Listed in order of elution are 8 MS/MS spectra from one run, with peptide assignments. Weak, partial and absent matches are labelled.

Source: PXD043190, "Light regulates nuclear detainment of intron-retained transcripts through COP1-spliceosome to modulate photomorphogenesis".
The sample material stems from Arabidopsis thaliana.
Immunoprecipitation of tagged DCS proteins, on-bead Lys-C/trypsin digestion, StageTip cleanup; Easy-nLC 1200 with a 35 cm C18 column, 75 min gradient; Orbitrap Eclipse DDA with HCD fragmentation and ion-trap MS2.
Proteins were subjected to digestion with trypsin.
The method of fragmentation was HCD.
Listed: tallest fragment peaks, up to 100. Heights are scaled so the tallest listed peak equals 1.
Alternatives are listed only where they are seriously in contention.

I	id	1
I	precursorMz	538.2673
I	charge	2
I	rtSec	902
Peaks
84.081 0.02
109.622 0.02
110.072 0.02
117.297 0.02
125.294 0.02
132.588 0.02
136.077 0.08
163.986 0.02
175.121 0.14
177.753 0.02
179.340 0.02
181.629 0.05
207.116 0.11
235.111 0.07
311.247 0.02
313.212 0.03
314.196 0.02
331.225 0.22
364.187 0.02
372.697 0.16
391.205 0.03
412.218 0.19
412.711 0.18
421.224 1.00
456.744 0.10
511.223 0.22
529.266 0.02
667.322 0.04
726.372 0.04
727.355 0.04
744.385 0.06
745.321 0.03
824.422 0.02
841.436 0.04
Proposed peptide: YAPPNSDRR, probability 0.99
Mods: none
Matched peaks: 136.077 immonium Y | 175.121 y1 | 207.116 a2 | 235.111 b2 | 313.212 y2-18 | 314.196 y2-17 | 331.225 y2 | 364.187 y6-17^2 | 372.697 y6^2 | 412.218 y7-18^2 | 412.711 y7-17^2 | 421.224 y7^2 | 456.744 y8^2 | 511.223 internal PPNSD | 529.266 parent-18^2 | 667.322 internal PPNSDR | 726.372 y6-18 | 727.355 y6-17 | 744.385 y6 | 745.321 b7 | 824.422 y7-17 | 841.436 y7

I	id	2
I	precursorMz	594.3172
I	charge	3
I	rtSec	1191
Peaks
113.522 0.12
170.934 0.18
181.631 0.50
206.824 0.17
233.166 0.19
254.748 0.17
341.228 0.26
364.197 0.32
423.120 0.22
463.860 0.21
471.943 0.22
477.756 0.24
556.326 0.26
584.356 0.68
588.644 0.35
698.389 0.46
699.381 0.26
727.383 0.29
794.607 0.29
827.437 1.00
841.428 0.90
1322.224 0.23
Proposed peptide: RALSQNGNIENPRPSK, probability 0.90
Mods: none
Matched peaks: 341.228 b3 | 364.197 b7^2 | 477.756 b9^2 | 556.326 b5 | 584.356 y5 | 588.644 parent-17^3 | 698.389 y6 | 727.383 b7 | 827.437 y7 | 841.428 b8

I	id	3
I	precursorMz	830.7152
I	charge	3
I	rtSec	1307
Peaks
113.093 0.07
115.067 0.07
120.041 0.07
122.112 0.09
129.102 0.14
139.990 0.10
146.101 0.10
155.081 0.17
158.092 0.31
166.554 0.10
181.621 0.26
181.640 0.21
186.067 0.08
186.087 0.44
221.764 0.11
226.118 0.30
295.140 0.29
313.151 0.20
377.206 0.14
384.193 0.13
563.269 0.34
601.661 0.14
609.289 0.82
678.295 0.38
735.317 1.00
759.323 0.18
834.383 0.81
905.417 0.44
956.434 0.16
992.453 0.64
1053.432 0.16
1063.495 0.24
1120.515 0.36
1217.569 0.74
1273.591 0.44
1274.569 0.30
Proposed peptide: NAGGSKPSSGSAGTNPGASAVGN(deam)GETEK, probability 0.90
Mods: deamidation on N23
Matched peaks: 129.102 y1-18 | 155.081 internal PG | 158.092 a2 | 186.087 b2 | 226.118 internal PGA | 295.140 internal TNP-18 | 313.151 internal TNP | 377.206 y3 | 563.269 y5 | 609.289 y13^2 | 678.295 y6 | 735.317 y7 | 834.383 y8 | 905.417 y9 | 992.453 y10 | 1063.495 y11 | 1120.515 y12 | 1217.569 y13 | 1273.591 b15

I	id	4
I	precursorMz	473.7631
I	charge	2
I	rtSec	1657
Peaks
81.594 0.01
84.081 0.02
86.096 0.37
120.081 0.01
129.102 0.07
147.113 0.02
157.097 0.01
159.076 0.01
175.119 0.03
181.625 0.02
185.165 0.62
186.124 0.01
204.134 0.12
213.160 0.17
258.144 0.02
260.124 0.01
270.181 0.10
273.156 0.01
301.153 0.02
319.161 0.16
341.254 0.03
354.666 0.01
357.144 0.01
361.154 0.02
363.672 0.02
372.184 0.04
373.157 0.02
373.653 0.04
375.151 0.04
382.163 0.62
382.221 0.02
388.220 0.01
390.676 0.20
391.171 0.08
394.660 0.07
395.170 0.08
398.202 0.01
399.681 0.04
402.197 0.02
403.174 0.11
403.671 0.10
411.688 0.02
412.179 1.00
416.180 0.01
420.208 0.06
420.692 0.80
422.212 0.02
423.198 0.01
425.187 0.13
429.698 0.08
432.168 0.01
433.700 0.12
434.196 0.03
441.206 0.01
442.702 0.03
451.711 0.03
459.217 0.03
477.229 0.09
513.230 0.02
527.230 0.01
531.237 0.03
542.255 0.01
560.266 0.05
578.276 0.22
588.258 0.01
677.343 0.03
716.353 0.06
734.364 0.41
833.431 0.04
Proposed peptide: VIGVTGTDGK, probability 0.99
Mods: none
Matched peaks: 84.081 immonium K-17 | 86.096 immonium L/I | 129.102 y1-18 | 147.113 y1 | 185.165 a2 | 186.124 y2-18 | 204.134 y2 | 213.160 b2 | 258.144 internal GVT | 260.124 internal TGT | 270.181 b3 | 301.153 y3-18 | 319.161 y3 | 375.151 internal TGTD | 402.197 y4-18 | 420.208 y4 | 459.217 y5-18 | 477.229 y5 | 560.266 y6-18 | 578.276 y6 | 677.343 y7 | 716.353 y8-18 | 734.364 y8

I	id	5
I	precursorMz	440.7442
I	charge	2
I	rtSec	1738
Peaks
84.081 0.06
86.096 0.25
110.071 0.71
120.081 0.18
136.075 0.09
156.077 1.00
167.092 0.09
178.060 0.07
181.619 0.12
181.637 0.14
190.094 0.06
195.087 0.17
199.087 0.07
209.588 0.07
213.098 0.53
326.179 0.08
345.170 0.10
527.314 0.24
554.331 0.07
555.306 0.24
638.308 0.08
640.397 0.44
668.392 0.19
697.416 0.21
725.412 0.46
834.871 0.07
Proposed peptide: RMGPILGH, probability 0.98
Mods: none
Matched peaks: 86.096 immonium L/I | 110.071 immonium H | 156.077 y1 | 195.087 y2-18 | 213.098 y2 | 326.179 y3 | 345.170 b3 | 527.314 a5 | 555.306 b5 | 640.397 a6 | 668.392 b6 | 697.416 a7 | 725.412 b7

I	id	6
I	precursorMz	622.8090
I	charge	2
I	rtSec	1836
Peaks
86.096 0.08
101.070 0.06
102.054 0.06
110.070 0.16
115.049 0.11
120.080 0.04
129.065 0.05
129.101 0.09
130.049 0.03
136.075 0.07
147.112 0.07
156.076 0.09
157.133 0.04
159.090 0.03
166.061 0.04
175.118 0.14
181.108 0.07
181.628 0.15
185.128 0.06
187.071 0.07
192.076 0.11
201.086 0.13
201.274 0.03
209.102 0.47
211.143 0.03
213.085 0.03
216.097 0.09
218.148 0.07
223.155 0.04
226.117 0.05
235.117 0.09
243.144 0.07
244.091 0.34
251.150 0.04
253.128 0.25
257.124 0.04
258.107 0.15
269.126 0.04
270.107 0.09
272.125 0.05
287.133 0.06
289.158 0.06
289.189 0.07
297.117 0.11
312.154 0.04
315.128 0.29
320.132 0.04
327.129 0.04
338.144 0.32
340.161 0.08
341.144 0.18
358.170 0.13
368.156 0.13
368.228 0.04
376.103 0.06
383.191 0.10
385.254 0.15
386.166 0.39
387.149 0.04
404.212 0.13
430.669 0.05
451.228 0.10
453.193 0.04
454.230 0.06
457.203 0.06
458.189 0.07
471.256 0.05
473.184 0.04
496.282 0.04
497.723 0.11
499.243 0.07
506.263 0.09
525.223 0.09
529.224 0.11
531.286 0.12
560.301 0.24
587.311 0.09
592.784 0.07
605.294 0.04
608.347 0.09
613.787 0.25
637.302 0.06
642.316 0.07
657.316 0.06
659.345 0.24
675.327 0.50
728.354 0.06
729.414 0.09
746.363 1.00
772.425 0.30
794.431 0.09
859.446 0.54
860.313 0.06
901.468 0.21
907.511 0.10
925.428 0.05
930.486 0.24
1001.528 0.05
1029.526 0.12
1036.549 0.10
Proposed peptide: GGEAAIAN(deam)GVDAAK, probability 0.99
Mods: deamidation on N8
Matched peaks: 86.096 immonium L/I | 102.054 immonium E | 115.049 b2 | 129.101 y1-18 | 147.112 y1 | 216.097 a3 | 218.148 y2 | 244.091 b3 | 258.107 internal GEA | 272.125 internal EAA | 287.133 a4 | 289.189 y3 | 297.117 b4-18 | 315.128 b4 | 358.170 a5 | 368.156 b5-18 | 386.166 b5 | 387.149 internal N(deam)GVD | 404.212 y4 | 471.256 a6 | 499.243 b6 | 560.301 y6 | 657.316 y7-18 | 675.327 y7 | 728.354 y8-18 | 746.363 y8 | 859.446 y9 | 930.486 y10 | 1001.528 y11

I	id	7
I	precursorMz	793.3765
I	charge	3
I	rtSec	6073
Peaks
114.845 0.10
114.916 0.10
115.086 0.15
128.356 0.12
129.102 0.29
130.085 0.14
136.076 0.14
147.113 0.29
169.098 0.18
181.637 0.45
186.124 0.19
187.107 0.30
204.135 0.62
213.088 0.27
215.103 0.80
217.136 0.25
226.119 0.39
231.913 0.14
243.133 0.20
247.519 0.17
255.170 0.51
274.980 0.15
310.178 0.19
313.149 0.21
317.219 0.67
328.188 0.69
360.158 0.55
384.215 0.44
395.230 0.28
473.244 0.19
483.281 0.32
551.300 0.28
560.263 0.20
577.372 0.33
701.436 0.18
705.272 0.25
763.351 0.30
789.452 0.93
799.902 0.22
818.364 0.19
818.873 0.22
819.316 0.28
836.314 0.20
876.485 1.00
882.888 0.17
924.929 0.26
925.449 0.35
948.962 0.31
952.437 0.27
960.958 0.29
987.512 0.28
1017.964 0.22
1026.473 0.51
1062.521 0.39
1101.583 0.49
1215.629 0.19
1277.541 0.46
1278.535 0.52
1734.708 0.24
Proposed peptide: VDLMAYSHMDNPQSPDFLLGK, probability 0.99
Mods: none
Matched peaks: 129.102 y1-18 | 130.085 y1-17 | 136.076 immonium Y | 147.113 y1 | 186.124 y2-18 | 187.107 a2 | 204.135 y2 | 213.088 internal PD | 215.103 b2 | 226.119 internal PQ | 310.178 b3-18 | 313.149 internal PQS | 317.219 y3 | 328.188 b3 | 360.158 internal DLM | 395.230 y7^2 | 473.244 internal PDFL | 551.300 y10^2 | 577.372 y5 | 789.452 y7 | 876.485 y8 | 924.929 y16^2 | 987.512 y9-17 | 1215.629 y11 | 1277.541 b11 | 1278.535 b11 M+1

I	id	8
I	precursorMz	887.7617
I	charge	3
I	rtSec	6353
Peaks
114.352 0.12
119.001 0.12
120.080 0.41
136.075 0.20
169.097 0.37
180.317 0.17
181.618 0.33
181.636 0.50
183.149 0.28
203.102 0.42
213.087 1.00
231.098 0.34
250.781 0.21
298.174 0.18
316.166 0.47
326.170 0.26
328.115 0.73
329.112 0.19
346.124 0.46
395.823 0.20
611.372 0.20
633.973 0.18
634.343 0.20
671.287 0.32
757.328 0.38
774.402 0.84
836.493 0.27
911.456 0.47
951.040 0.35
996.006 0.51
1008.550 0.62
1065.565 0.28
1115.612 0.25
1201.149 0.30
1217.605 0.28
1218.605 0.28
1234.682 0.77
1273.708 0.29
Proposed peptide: TEDPDLPAFYYDPLIHPISNTN(deam)K, probability 0.50; or TEDPDLPAFYYDPLIHPISN(deam)TNK, probability 0.30
The site of the modification is ambiguous.
Matched peaks for the first candidate: 120.080 immonium F | 136.075 immonium Y | 169.097 internal PA | 203.102 a2 | 213.087 b2-18 | 231.098 b2 | 298.174 internal PIS | 316.166 internal PAF | 326.170 internal PDL | 328.115 b3-18 | 346.124 b3 | 671.287 b6 | 774.402 y7 | 911.456 y8 | 996.006 y17^2 | 1234.682 y11